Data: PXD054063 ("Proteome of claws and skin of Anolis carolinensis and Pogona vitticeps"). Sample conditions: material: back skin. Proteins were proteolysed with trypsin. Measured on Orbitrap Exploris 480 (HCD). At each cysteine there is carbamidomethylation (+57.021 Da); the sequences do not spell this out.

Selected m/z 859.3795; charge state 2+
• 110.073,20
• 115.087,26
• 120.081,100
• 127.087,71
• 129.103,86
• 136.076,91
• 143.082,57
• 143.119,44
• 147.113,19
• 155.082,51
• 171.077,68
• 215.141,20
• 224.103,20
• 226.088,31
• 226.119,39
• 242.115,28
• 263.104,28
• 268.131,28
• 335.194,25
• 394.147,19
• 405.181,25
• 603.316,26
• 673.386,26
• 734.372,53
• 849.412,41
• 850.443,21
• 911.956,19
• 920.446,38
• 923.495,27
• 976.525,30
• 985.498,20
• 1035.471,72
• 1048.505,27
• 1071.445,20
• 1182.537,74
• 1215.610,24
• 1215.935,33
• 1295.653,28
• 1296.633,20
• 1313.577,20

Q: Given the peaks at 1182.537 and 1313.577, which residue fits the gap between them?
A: The gap comes to 131.040. The residue that fits is methionine (M), residue mass 131.040.

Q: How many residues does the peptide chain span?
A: Residues: 17.

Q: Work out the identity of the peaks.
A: {"y1": 147.113, "y3": 335.194, "y8": 734.372, "y9": 849.412, "y10": 920.446, "y11": 1035.471, "y12": 1182.537, "y13": 1313.577, "b2": 143.082, "b4": 405.181, "y1-H2O": 129.103, "a2": 115.087, "int(FDM)": 394.147, "Imm-F": 120.081}

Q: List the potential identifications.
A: AAFDMFDADGGGDISTK
Assignment confidence: confident, 99%

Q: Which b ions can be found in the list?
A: b2 and b4.

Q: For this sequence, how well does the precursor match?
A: Computed m/z 859.3723, giving +8.3 ppm error.